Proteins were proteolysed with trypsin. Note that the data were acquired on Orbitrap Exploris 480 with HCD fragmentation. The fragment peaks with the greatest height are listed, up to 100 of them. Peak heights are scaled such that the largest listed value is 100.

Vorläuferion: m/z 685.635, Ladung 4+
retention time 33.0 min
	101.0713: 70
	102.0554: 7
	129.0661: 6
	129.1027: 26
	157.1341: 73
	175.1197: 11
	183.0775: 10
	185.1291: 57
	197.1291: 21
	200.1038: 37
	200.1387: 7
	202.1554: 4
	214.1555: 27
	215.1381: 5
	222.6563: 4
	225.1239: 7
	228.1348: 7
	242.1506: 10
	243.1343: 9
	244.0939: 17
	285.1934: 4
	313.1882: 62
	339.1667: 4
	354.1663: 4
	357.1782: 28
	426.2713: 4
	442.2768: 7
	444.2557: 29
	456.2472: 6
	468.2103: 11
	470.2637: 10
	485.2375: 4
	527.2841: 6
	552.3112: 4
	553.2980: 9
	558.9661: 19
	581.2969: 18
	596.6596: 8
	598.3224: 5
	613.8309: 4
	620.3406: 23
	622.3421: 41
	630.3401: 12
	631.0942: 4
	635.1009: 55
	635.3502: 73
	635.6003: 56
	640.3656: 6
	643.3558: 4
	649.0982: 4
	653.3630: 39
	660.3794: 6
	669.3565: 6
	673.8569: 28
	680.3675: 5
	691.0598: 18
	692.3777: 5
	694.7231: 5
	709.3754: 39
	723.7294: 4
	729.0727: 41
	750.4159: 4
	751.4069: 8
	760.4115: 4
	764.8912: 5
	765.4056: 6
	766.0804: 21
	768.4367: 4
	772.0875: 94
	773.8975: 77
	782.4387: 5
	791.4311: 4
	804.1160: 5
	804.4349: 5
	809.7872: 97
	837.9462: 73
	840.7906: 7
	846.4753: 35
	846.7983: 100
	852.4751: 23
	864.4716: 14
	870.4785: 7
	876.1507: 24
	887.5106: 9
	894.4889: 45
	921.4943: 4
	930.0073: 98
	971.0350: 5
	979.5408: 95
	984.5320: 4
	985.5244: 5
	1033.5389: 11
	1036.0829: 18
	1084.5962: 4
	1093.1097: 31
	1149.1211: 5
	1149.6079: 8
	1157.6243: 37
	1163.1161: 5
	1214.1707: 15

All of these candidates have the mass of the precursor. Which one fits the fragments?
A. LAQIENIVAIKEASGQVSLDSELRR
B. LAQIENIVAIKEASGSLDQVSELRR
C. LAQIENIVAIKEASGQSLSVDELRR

Option B, LAQIENIVAIKEASGSLDQVSELRR.

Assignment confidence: almost certain
Labelled peaks: 101.0713 (imm Q) | 102.0554 (imm E) | 157.1341 (a(2)) | 175.1197 (y(1)) | 185.1291 (b(2)) | 200.1038 (int AQ) | 200.1387 (int NI-CO) | 214.1555 (int QI-CO) | 215.1381 (int IE-CO) | 222.6563 (y(3)++) | 225.1239 (int IE-H2O) | 228.1348 (int NI) | 242.1506 (int QI) | 243.1343 (int IE) | 244.0939 (int EN) | 285.1934 (a(3)) | 313.1882 (b(3)) | 339.1667 (int IEN-H2O) | 357.1782 (int IEN) | 426.2713 (b(4)) | 444.2557 (y(7)++) | 456.2472 (int ENIV) | 470.2637 (int IENI) | 485.2375 (int QIEN) | 558.9661 (y(15)+++) | 596.6596 (y(16)+++) | 620.3406 (y(17)+++) | 630.3401 (y(11)++) | 643.3558 (y(5)-NH3) | 653.3630 (y(18)+++) | 660.3794 (y(5)) | 669.3565 (b(6)) | 673.8569 (y(12)++) | 691.0598 (y(19)+++) | 709.3754 (y(13)++) | 729.0727 (y(20)+++) | 764.8912 (y(14)-H2O++) | 772.0875 (y(21)+++) | 773.8975 (y(14)++) | 782.4387 (b(7)) | 804.4349 (b(16)-NH3++) | 809.7872 (y(22)+++) | 837.9462 (y(15)++) | 852.4751 (y(23)+++) | 870.4785 (y(7)-NH3) | 876.1507 (y(24)+++) | 887.5106 (y(7)) | 894.4889 (y(16)++) | 921.4943 (y(17)-NH3++) | 930.0073 (y(17)++) | 971.0350 (y(18)-NH3++) | 979.5408 (y(18)++) | 984.5320 (y(8)-H2O) | 1036.0829 (y(19)++) | 1084.5962 (y(20)-NH3++) | 1093.1097 (y(20)++) | 1149.1211 (y(21)-NH3++) | 1157.6243 (y(21)++) | 1214.1707 (y(22)++)